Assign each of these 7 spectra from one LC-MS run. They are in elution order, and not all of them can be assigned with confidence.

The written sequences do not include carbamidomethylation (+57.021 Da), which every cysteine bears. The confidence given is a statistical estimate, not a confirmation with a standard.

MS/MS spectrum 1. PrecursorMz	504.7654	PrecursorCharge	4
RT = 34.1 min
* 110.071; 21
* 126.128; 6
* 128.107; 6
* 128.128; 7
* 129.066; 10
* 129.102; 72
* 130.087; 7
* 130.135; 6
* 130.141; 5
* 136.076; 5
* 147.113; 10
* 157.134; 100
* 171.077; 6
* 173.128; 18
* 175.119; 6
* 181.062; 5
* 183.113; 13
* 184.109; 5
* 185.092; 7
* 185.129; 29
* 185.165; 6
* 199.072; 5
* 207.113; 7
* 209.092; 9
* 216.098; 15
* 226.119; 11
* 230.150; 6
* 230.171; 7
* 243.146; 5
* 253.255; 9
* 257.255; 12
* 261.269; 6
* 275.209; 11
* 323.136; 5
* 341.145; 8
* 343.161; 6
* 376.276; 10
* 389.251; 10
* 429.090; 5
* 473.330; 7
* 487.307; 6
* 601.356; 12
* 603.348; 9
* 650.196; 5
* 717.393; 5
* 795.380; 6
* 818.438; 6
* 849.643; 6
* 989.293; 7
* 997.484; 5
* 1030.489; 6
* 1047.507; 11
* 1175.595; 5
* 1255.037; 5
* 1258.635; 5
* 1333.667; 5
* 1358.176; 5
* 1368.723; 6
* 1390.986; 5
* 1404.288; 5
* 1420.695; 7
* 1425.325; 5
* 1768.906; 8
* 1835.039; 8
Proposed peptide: AIVTNPSGTKNDTNVDNKK [0.99]
Peaks accounted for:
* 110.071; 21 [unknown]
* 126.128; 6 [unknown]
* 128.107; 6 [unknown]
* 128.128; 7 [unknown]
* 129.066; 10 [unknown]
* 129.102; 72 [y1-H2O]
* 130.087; 7 [y1-NH3]
* 130.135; 6 [unknown]
* 130.141; 5 [unknown]
* 136.076; 5 [unknown]
* 147.113; 10 [y1]
* 157.134; 100 [a2]
* 171.077; 6 [unknown]
* 173.128; 18 [unknown]
* 175.119; 6 [unknown]
* 181.062; 5 [unknown]
* 183.113; 13 [unknown]
* 184.109; 5 [unknown]
* 185.092; 7 [unknown]
* 185.129; 29 [b2]
* 185.165; 6 [unknown]
* 199.072; 5 [unknown]
* 207.113; 7 [unknown]
* 209.092; 9 [unknown]
* 216.098; 15 [unknown]
* 226.119; 11 [unknown]
* 230.150; 6 [unknown]
* 230.171; 7 [unknown]
* 243.146; 5 [unknown]
* 253.255; 9 [unknown]
* 257.255; 12 [unknown]
* 261.269; 6 [unknown]
* 275.209; 11 [y2]
* 323.136; 5 [unknown]
* 341.145; 8 [unknown]
* 343.161; 6 [internal-PSGT]
* 376.276; 10 [unknown]
* 389.251; 10 [y3]
* 429.090; 5 [unknown]
* 473.330; 7 [unknown]
* 487.307; 6 [unknown]
* 601.356; 12 [unknown]
* 603.348; 9 [y5]
* 650.196; 5 [unknown]
* 717.393; 5 [y6]
* 795.380; 6 [unknown]
* 818.438; 6 [y7]
* 849.643; 6 [unknown]
* 989.293; 7 [unknown]
* 997.484; 5 [unknown]
* 1030.489; 6 [y9-NH3]
* 1047.507; 11 [y9]
* 1175.595; 5 [y10]
* 1255.037; 5 [unknown]
* 1258.635; 5 [y11-H2O]
* 1333.667; 5 [y12]
* 1358.176; 5 [unknown]
* 1368.723; 6 [unknown]
* 1390.986; 5 [unknown]
* 1404.288; 5 [unknown]
* 1420.695; 7 [y13]
* 1425.325; 5 [unknown]
* 1768.906; 8 [unknown]
* 1835.039; 8 [unknown]

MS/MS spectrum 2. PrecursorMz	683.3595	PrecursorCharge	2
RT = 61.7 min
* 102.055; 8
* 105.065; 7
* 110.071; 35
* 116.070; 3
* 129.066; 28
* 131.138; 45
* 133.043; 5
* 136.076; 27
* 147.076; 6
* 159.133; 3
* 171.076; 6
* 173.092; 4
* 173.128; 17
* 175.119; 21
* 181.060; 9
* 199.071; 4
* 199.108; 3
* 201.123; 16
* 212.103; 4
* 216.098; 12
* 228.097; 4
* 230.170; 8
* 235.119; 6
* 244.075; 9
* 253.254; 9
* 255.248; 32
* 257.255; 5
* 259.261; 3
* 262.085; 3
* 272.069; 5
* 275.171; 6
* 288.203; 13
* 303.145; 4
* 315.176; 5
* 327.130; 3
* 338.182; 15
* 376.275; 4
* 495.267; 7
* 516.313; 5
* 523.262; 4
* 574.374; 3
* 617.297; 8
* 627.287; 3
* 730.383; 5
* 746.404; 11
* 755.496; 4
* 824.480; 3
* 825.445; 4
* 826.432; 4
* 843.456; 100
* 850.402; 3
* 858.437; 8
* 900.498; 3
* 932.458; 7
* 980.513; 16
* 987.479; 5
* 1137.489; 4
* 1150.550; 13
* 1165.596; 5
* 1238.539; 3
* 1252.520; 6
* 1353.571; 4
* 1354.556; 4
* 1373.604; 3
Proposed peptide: SLGQHPTEVELR [0.99]
Peaks accounted for:
* 102.055; 8 [immonium E]
* 105.065; 7 [unknown]
* 110.071; 35 [immonium H]
* 116.070; 3 [unknown]
* 129.066; 28 [unknown]
* 131.138; 45 [unknown]
* 133.043; 5 [unknown]
* 136.076; 27 [unknown]
* 147.076; 6 [unknown]
* 159.133; 3 [unknown]
* 171.076; 6 [unknown]
* 173.092; 4 [unknown]
* 173.128; 17 [a2]
* 175.119; 21 [y1]
* 181.060; 9 [unknown]
* 199.071; 4 [unknown]
* 199.108; 3 [internal-PT]
* 201.123; 16 [b2]
* 212.103; 4 [unknown]
* 216.098; 12 [unknown]
* 228.097; 4 [unknown]
* 230.170; 8 [unknown]
* 235.119; 6 [internal-HP]
* 244.075; 9 [unknown]
* 253.254; 9 [unknown]
* 255.248; 32 [unknown]
* 257.255; 5 [unknown]
* 259.261; 3 [unknown]
* 262.085; 3 [unknown]
* 272.069; 5 [unknown]
* 275.171; 6 [unknown]
* 288.203; 13 [y2]
* 303.145; 4 [unknown]
* 315.176; 5 [unknown]
* 327.130; 3 [unknown]
* 338.182; 15 [unknown]
* 376.275; 4 [unknown]
* 495.267; 7 [a5]
* 516.313; 5 [y4]
* 523.262; 4 [b5]
* 574.374; 3 [unknown]
* 617.297; 8 [unknown]
* 627.287; 3 [unknown]
* 730.383; 5 [unknown]
* 746.404; 11 [y6]
* 755.496; 4 [unknown]
* 824.480; 3 [unknown]
* 825.445; 4 [y7-H2O]
* 826.432; 4 [y7-NH3]
* 843.456; 100 [y7]
* 850.402; 3 [b8]
* 858.437; 8 [unknown]
* 900.498; 3 [unknown]
* 932.458; 7 [unknown]
* 980.513; 16 [y8]
* 987.479; 5 [unknown]
* 1137.489; 4 [unknown]
* 1150.550; 13 [unknown]
* 1165.596; 5 [y10]
* 1238.539; 3 [unknown]
* 1252.520; 6 [unknown]
* 1353.571; 4 [unknown]
* 1354.556; 4 [unknown]
* 1373.604; 3 [unknown]

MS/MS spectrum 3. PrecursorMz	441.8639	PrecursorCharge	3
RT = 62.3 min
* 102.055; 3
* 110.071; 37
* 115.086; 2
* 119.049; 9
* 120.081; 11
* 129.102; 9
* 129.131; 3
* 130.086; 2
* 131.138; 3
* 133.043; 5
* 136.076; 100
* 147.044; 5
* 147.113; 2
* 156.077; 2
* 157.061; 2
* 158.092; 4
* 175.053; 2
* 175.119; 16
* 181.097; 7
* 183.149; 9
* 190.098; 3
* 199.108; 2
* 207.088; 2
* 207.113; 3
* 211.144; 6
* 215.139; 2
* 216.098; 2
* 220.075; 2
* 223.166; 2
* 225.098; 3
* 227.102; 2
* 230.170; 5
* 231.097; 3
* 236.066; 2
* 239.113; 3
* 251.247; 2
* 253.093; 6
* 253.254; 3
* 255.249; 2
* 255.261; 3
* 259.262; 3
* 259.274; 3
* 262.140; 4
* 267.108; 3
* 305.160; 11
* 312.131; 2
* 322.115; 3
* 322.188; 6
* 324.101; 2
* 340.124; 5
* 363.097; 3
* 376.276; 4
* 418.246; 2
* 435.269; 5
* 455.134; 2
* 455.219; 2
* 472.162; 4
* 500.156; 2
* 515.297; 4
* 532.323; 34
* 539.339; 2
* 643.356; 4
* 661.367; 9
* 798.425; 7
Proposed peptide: YCSDHEPIFR [0.50] or YCSDHEPLFR [0.50]
Peaks accounted for for the leading candidate:
* 102.055; 3 [immonium E]
* 110.071; 37 [immonium H]
* 115.086; 2 [unknown]
* 119.049; 9 [unknown]
* 120.081; 11 [immonium F]
* 129.102; 9 [unknown]
* 129.131; 3 [unknown]
* 130.086; 2 [unknown]
* 131.138; 3 [unknown]
* 133.043; 5 [immonium C(cam)]
* 136.076; 100 [immonium Y]
* 147.044; 5 [unknown]
* 147.113; 2 [unknown]
* 156.077; 2 [unknown]
* 157.061; 2 [unknown]
* 158.092; 4 [y1-NH3]
* 175.053; 2 [unknown]
* 175.119; 16 [y1]
* 181.097; 7 [unknown]
* 183.149; 9 [internal-PI-CO]
* 190.098; 3 [unknown]
* 199.108; 2 [internal-EP-CO]
* 207.088; 2 [unknown]
* 207.113; 3 [unknown]
* 211.144; 6 [internal-PI]
* 215.139; 2 [unknown]
* 216.098; 2 [unknown]
* 220.075; 2 [unknown]
* 223.166; 2 [unknown]
* 225.098; 3 [internal-DH-CO]
* 227.102; 2 [internal-EP]
* 230.170; 5 [unknown]
* 231.097; 3 [unknown]
* 236.066; 2 [unknown]
* 239.113; 3 [internal-HE-CO]
* 251.247; 2 [unknown]
* 253.093; 6 [internal-DH]
* 253.254; 3 [unknown]
* 255.249; 2 [unknown]
* 255.261; 3 [unknown]
* 259.262; 3 [unknown]
* 259.274; 3 [unknown]
* 262.140; 4 [unknown]
* 267.108; 3 [internal-HE]
* 305.160; 11 [y2-NH3]
* 312.131; 2 [unknown]
* 322.115; 3 [internal-SDH-H2O]
* 322.188; 6 [y2]
* 324.101; 2 [b2]
* 340.124; 5 [internal-SDH]
* 363.097; 3 [internal-CSD]
* 376.276; 4 [unknown]
* 418.246; 2 [y3-NH3]
* 435.269; 5 [y3]
* 455.134; 2 [unknown]
* 455.219; 2 [unknown]
* 472.162; 4 [unknown]
* 500.156; 2 [internal-CSDH]
* 515.297; 4 [y4-NH3]
* 532.323; 34 [y4]
* 539.339; 2 [unknown]
* 643.356; 4 [y5-H2O]
* 661.367; 9 [y5]
* 798.425; 7 [y6]

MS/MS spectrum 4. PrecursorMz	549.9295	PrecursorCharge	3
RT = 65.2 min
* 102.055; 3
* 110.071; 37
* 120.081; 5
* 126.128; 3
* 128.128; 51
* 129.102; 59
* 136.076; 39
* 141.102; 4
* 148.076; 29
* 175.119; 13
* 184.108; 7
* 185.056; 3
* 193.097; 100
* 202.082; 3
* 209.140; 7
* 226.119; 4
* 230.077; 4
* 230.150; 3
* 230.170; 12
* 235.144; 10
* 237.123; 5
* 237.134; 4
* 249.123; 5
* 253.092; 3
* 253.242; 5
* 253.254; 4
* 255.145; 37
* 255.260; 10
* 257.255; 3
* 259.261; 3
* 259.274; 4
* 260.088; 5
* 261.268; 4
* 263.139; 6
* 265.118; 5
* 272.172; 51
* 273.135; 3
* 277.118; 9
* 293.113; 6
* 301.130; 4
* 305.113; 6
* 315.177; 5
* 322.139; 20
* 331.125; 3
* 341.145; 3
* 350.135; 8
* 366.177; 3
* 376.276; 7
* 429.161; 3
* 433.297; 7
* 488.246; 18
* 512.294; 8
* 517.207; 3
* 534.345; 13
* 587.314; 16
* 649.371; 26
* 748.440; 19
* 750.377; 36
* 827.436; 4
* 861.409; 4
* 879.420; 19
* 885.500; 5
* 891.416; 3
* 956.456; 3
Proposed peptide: DNTYVVNNTDHSIR [0.90]
Peaks accounted for:
* 102.055; 3 [unknown]
* 110.071; 37 [immonium H]
* 120.081; 5 [unknown]
* 126.128; 3 [unknown]
* 128.128; 51 [unknown]
* 129.102; 59 [unknown]
* 136.076; 39 [immonium Y]
* 141.102; 4 [unknown]
* 148.076; 29 [unknown]
* 175.119; 13 [y1]
* 184.108; 7 [unknown]
* 185.056; 3 [unknown]
* 193.097; 100 [unknown]
* 202.082; 3 [a2]
* 209.140; 7 [unknown]
* 226.119; 4 [unknown]
* 230.077; 4 [b2]
* 230.150; 3 [unknown]
* 230.170; 12 [unknown]
* 235.144; 10 [unknown]
* 237.123; 5 [unknown]
* 237.134; 4 [unknown]
* 249.123; 5 [unknown]
* 253.092; 3 [unknown]
* 253.242; 5 [unknown]
* 253.254; 4 [unknown]
* 255.145; 37 [unknown]
* 255.260; 10 [unknown]
* 257.255; 3 [unknown]
* 259.261; 3 [unknown]
* 259.274; 4 [unknown]
* 260.088; 5 [unknown]
* 261.268; 4 [unknown]
* 263.139; 6 [unknown]
* 265.118; 5 [unknown]
* 272.172; 51 [unknown]
* 273.135; 3 [unknown]
* 277.118; 9 [unknown]
* 293.113; 6 [unknown]
* 301.130; 4 [unknown]
* 305.113; 6 [unknown]
* 315.177; 5 [unknown]
* 322.139; 20 [unknown]
* 331.125; 3 [b3]
* 341.145; 3 [unknown]
* 350.135; 8 [unknown]
* 366.177; 3 [unknown]
* 376.276; 7 [unknown]
* 429.161; 3 [unknown]
* 433.297; 7 [unknown]
* 488.246; 18 [unknown]
* 512.294; 8 [y4]
* 517.207; 3 [unknown]
* 534.345; 13 [unknown]
* 587.314; 16 [unknown]
* 649.371; 26 [unknown]
* 748.440; 19 [unknown]
* 750.377; 36 [unknown]
* 827.436; 4 [unknown]
* 861.409; 4 [unknown]
* 879.420; 19 [unknown]
* 885.500; 5 [unknown]
* 891.416; 3 [unknown]
* 956.456; 3 [y8]

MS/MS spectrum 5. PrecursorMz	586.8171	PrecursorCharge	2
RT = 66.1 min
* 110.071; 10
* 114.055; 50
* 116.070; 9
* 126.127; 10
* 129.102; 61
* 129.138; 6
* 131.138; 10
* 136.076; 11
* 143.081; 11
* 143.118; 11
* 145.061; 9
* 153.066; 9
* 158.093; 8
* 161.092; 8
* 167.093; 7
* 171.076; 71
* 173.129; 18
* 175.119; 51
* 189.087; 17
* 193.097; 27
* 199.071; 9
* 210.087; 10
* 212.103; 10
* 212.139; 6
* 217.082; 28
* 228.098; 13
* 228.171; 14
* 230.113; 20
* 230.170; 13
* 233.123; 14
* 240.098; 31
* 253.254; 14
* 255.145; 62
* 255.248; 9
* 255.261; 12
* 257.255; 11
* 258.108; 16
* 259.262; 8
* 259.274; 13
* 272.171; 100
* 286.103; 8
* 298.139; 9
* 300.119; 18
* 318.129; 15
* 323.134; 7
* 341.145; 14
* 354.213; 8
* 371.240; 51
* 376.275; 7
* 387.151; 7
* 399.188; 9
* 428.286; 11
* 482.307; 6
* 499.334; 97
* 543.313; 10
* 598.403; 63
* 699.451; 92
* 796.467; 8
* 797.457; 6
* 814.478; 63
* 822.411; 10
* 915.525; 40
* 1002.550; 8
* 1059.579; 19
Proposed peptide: [+42.0106]-AGSTDTVKVPR [0.99]
Peaks accounted for:
* 110.071; 10 [unknown]
* 114.055; 50 [b1]
* 116.070; 9 [unknown]
* 126.127; 10 [unknown]
* 129.102; 61 [unknown]
* 129.138; 6 [unknown]
* 131.138; 10 [unknown]
* 136.076; 11 [unknown]
* 143.081; 11 [a2]
* 143.118; 11 [unknown]
* 145.061; 9 [internal-GS]
* 153.066; 9 [b2-H2O]
* 158.093; 8 [y1-NH3]
* 161.092; 8 [internal-ST-CO]
* 167.093; 7 [unknown]
* 171.076; 71 [b2]
* 173.129; 18 [unknown]
* 175.119; 51 [y1]
* 189.087; 17 [internal-ST]
* 193.097; 27 [unknown]
* 199.071; 9 [internal-TD-H2O]
* 210.087; 10 [unknown]
* 212.103; 10 [unknown]
* 212.139; 6 [unknown]
* 217.082; 28 [internal-TD]
* 228.098; 13 [unknown]
* 228.171; 14 [internal-VK]
* 230.113; 20 [a3]
* 230.170; 13 [unknown]
* 233.123; 14 [unknown]
* 240.098; 31 [b3-H2O]
* 253.254; 14 [unknown]
* 255.145; 62 [y2-NH3]
* 255.248; 9 [unknown]
* 255.261; 12 [unknown]
* 257.255; 11 [unknown]
* 258.108; 16 [b3]
* 259.262; 8 [unknown]
* 259.274; 13 [unknown]
* 272.171; 100 [y2]
* 286.103; 8 [unknown]
* 298.139; 9 [unknown]
* 300.119; 18 [internal-TDT-H2O]
* 318.129; 15 [internal-TDT]
* 323.134; 7 [unknown]
* 341.145; 14 [b4-H2O]
* 354.213; 8 [y3-NH3]
* 371.240; 51 [y3]
* 376.275; 7 [unknown]
* 387.151; 7 [unknown]
* 399.188; 9 [unknown]
* 428.286; 11 [internal-TVKV]
* 482.307; 6 [y4-NH3]
* 499.334; 97 [y4]
* 543.313; 10 [unknown]
* 598.403; 63 [y5]
* 699.451; 92 [y6]
* 796.467; 8 [y7-H2O]
* 797.457; 6 [y7-NH3]
* 814.478; 63 [y7]
* 822.411; 10 [unknown]
* 915.525; 40 [y8]
* 1002.550; 8 [y9]
* 1059.579; 19 [y10]

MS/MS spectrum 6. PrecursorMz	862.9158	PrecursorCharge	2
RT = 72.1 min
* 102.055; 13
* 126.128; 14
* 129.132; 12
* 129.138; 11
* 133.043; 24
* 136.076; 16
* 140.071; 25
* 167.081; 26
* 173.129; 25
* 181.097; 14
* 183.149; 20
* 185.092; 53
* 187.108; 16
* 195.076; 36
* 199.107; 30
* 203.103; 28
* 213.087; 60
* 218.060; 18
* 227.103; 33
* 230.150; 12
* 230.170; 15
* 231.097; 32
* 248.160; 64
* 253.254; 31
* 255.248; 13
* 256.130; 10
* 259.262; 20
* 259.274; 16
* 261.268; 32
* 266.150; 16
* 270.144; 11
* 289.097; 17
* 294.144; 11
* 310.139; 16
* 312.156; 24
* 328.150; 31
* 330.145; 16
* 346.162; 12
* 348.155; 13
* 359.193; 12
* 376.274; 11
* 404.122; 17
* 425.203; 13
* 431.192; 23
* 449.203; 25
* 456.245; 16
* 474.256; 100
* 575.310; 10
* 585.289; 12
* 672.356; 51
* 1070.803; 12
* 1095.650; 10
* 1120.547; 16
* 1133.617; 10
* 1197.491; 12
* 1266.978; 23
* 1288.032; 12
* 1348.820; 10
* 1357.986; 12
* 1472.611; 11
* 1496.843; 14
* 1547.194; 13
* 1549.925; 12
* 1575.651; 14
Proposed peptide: ETVSSTPSYTPTPETK [0.90]
Peaks accounted for:
* 102.055; 13 [a1]
* 126.128; 14 [unknown]
* 129.132; 12 [unknown]
* 129.138; 11 [unknown]
* 133.043; 24 [unknown]
* 136.076; 16 [immonium Y]
* 140.071; 25 [unknown]
* 167.081; 26 [unknown]
* 173.129; 25 [unknown]
* 181.097; 14 [unknown]
* 183.149; 20 [unknown]
* 185.092; 53 [unknown]
* 187.108; 16 [unknown]
* 195.076; 36 [unknown]
* 199.107; 30 [unknown]
* 203.103; 28 [a2]
* 213.087; 60 [b2-H2O]
* 218.060; 18 [unknown]
* 227.103; 33 [unknown]
* 230.150; 12 [y2-H2O]
* 230.170; 15 [unknown]
* 231.097; 32 [b2]
* 248.160; 64 [y2]
* 253.254; 31 [unknown]
* 255.248; 13 [unknown]
* 256.130; 10 [unknown]
* 259.262; 20 [unknown]
* 259.274; 16 [unknown]
* 261.268; 32 [unknown]
* 266.150; 16 [unknown]
* 270.144; 11 [unknown]
* 289.097; 17 [unknown]
* 294.144; 11 [unknown]
* 310.139; 16 [internal-TPE-H2O]
* 312.156; 24 [b3-H2O]
* 328.150; 31 [internal-TPE]
* 330.145; 16 [internal-PSY-H2O]
* 346.162; 12 [unknown]
* 348.155; 13 [internal-PSY]
* 359.193; 12 [y3-H2O]
* 376.274; 11 [unknown]
* 404.122; 17 [unknown]
* 425.203; 13 [internal-PTPE]
* 431.192; 23 [unknown]
* 449.203; 25 [internal-TPSY]
* 456.245; 16 [y4-H2O]
* 474.256; 100 [y4]
* 575.310; 10 [unknown]
* 585.289; 12 [unknown]
* 672.356; 51 [y6]
* 1070.803; 12 [unknown]
* 1095.650; 10 [unknown]
* 1120.547; 16 [y10]
* 1133.617; 10 [unknown]
* 1197.491; 12 [unknown]
* 1266.978; 23 [unknown]
* 1288.032; 12 [unknown]
* 1348.820; 10 [unknown]
* 1357.986; 12 [unknown]
* 1472.611; 11 [unknown]
* 1496.843; 14 [unknown]
* 1547.194; 13 [unknown]
* 1549.925; 12 [unknown]
* 1575.651; 14 [unknown]

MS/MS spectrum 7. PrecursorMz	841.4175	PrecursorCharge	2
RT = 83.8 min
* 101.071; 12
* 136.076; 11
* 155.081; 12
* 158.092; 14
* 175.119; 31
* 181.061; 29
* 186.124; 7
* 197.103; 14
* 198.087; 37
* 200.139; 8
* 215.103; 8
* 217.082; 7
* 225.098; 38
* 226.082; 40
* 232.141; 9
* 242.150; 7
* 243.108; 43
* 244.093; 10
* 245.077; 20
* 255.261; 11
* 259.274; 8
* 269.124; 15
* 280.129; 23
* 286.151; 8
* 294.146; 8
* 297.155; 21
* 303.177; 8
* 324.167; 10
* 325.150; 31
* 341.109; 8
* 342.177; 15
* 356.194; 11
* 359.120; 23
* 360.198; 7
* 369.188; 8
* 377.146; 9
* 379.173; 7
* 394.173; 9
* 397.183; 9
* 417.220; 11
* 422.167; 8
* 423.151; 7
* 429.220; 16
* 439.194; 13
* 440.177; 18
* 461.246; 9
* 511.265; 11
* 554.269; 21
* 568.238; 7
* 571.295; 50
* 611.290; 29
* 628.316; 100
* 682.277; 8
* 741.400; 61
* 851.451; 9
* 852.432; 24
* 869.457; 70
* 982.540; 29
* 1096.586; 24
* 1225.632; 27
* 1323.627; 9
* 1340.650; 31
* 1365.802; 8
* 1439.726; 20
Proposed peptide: QNVDENIQLGPGGGAGR [0.99]
Peaks accounted for:
* 101.071; 12 [a1]
* 136.076; 11 [unknown]
* 155.081; 12 [internal-GP]
* 158.092; 14 [y1-NH3]
* 175.119; 31 [y1]
* 181.061; 29 [unknown]
* 186.124; 7 [unknown]
* 197.103; 14 [unknown]
* 198.087; 37 [unknown]
* 200.139; 8 [unknown]
* 215.103; 8 [internal-VD]
* 217.082; 7 [internal-DE-CO]
* 225.098; 38 [b2-H2O]
* 226.082; 40 [b2-NH3]
* 232.141; 9 [y2]
* 242.150; 7 [internal-IQ]
* 243.108; 43 [b2]
* 244.093; 10 [internal-EN]
* 245.077; 20 [internal-DE]
* 255.261; 11 [unknown]
* 259.274; 8 [unknown]
* 269.124; 15 [internal-GPGG]
* 280.129; 23 [unknown]
* 286.151; 8 [y3-NH3]
* 294.146; 8 [unknown]
* 297.155; 21 [unknown]
* 303.177; 8 [y3]
* 324.167; 10 [b3-H2O]
* 325.150; 31 [b3-NH3]
* 341.109; 8 [internal-DEN-H2O]
* 342.177; 15 [b3]
* 356.194; 11 [internal-NIQ]
* 359.120; 23 [internal-DEN]
* 360.198; 7 [y4]
* 369.188; 8 [unknown]
* 377.146; 9 [unknown]
* 379.173; 7 [unknown]
* 394.173; 9 [unknown]
* 397.183; 9 [internal-PGGGAG]
* 417.220; 11 [y5]
* 422.167; 8 [unknown]
* 423.151; 7 [unknown]
* 429.220; 16 [unknown]
* 439.194; 13 [b4-H2O]
* 440.177; 18 [b4-NH3]
* 461.246; 9 [unknown]
* 511.265; 11 [unknown]
* 554.269; 21 [y7-NH3]
* 568.238; 7 [b5-H2O]
* 571.295; 50 [y7]
* 611.290; 29 [y8-NH3]
* 628.316; 100 [y8]
* 682.277; 8 [b6-H2O]
* 741.400; 61 [y9]
* 851.451; 9 [unknown]
* 852.432; 24 [y10-NH3]
* 869.457; 70 [y10]
* 982.540; 29 [y11]
* 1096.586; 24 [y12]
* 1225.632; 27 [y13]
* 1323.627; 9 [y14-NH3]
* 1340.650; 31 [y14]
* 1365.802; 8 [unknown]
* 1439.726; 20 [y15]

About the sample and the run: The sample was taken from Mytilus galloprovincialis. Conditions of this sample: run type: fraction series; material: hemocytes; tmt mix: 5 control and 5 Vibrio splendidus infected pools; fraction: high pH fraction 1. Peptides were produced with trypsin as the protease. The spectra were recorded on LTQ Orbitrap Elite.